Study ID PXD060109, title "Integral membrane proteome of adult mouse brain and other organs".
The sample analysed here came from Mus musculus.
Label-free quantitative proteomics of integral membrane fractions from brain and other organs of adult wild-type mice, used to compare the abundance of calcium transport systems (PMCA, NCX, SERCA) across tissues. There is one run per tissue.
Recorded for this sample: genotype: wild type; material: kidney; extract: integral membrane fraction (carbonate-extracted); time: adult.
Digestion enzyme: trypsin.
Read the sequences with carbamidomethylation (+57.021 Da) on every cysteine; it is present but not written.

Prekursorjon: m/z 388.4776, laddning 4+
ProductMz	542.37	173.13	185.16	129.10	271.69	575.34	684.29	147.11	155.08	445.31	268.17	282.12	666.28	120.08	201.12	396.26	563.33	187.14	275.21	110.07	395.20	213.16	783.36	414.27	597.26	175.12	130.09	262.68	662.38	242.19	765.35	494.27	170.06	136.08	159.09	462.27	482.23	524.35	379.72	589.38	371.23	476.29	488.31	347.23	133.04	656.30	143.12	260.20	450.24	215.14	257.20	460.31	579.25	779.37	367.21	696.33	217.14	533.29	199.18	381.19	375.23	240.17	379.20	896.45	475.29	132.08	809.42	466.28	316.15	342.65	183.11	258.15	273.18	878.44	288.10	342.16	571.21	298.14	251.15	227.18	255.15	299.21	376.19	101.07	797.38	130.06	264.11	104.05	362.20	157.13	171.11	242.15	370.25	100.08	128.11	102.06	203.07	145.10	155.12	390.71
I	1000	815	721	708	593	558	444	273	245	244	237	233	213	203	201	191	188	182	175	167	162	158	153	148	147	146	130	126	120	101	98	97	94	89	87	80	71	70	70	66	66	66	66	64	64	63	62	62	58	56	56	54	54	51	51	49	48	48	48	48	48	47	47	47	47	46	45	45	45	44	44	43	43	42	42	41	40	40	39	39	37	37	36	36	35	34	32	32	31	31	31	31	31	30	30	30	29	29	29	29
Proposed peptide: LVSGHISDSIPGLKK
Probability: 0.99
Modified residues: none; Molecular formula: C69H119N19O21; Mass error: -1.0 ppm; Matched intensity: 44%; Bond coverage: 8 of 14; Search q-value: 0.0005; Precursor neutral mass: 1549.881 Da; Stretches of unproven order: L1-V2, S3-H5, I6-D8, G12-L13
Annotated peaks: 110.07 -> H immonium | 129.10 -> y1-H2O | 130.09 -> y1-NH3 | 147.11 -> y1 | 185.16 -> a2 | 213.16 -> b2 | 257.20 -> y2-H2O | 264.11 -> internal-SGH-H2O | 268.17 -> internal-IPG | 271.69 -> y5++ | 275.21 -> y2 | 282.12 -> internal-SGH | 298.14 -> internal-ISD-H2O | 299.21 -> internal-GLK | 316.15 -> internal-ISD | 381.19 -> internal-VSGH | 395.20 -> internal-SGHI | 396.26 -> internal-PGLK | 445.31 -> y4 | 466.28 -> a5 | 494.27 -> b5 | 542.37 -> y5 | 809.42 -> b8 | 878.44 -> b9-H2O | 896.45 -> b9